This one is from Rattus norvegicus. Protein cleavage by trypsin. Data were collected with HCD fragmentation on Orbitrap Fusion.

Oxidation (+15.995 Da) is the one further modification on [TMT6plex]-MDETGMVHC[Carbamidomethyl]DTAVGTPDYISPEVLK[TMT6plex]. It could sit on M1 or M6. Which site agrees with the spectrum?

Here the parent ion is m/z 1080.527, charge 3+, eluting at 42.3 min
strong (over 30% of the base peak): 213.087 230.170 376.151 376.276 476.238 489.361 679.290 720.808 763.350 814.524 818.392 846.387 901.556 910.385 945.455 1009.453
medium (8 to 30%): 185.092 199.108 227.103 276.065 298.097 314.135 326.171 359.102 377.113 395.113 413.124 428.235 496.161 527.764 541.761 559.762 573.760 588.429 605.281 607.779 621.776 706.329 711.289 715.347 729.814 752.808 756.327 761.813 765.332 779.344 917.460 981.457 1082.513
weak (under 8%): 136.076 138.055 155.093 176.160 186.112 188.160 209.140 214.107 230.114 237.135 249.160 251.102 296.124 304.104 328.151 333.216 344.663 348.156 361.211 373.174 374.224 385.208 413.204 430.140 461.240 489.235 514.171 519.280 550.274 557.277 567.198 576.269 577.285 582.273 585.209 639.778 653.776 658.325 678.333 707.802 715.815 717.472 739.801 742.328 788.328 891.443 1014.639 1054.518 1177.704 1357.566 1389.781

The modification is located at M6, i.e. [TMT6plex]-MDETGM[Oxidation]VHC[Carbamidomethyl]DTAVGTPDYISPEVLK[TMT6plex]. Ion evidence (b2 at 476.238, b3 at 605.281 and b5 at 763.350) fits M6, not M1.

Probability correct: 99%
Labelled peaks:
846.387	b6-CH4SO
945.455	b7-CH4SO
230.170	cleaved tag
376.276	y1
814.524	y5
489.361	y2
763.350	b5
910.385	b6
901.556	y6
376.151	int(PDY)
476.238	b2
1009.453	b7
588.429	y3
711.289	b10²⁺
413.124	int(HC[Carbamidomethyl]D)
314.135	int(TPD)
1082.513	b8-CH4SO
359.102	int(C[Carbamidomethyl]DT-H2O)
752.808	b11-H2O²⁺
605.281	b3
326.171	int(PEV)
706.329	b4
573.760	b8²⁺
377.113	int(C[Carbamidomethyl]DT)
761.813	b11²⁺
981.457	a7
576.269	int(PDYIS)
717.472	y4
136.076	imm Y
461.240	int(YISP)
361.211	b1
653.776	b9²⁺
1177.704	y8
296.124	int(TPD-H2O)
413.204	int(SPEV)
1014.639	y7
489.235	int(PDYI)
788.328	b12-H2O²⁺
577.285	a3
678.333	a4
1389.781	y10
333.216	a1
514.171	int(HC[Carbamidomethyl]DT)
1357.566	b10-CH4SO